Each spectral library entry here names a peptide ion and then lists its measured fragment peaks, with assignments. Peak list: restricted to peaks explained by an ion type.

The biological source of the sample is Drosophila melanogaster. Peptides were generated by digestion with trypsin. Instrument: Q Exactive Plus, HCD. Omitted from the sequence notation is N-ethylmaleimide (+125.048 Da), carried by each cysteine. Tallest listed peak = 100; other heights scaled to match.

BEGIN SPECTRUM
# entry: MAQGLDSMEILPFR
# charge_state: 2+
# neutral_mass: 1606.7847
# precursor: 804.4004
peak	Ion m/z	Abundance	Annotation
1	120.08	63	immonium F
2	175.12	23	y1
3	200.10	13	int. AQ
4	203.09	16	b2
5	299.17	13	int. QGL
6	331.14	18	b3
7	388.17	14	b4
8	419.24	100	y3
9	532.33	43	y4
10	645.41	19	y5
11	694.36	22	y12-H2O²⁺
12	774.45	30	y6
13	905.49	23	y7
14	992.53	41	y8
15	1107.55	82	y9
16	1220.63	15	y10
17	1277.66	64	y11
END SPECTRUM
Match confidence: 99%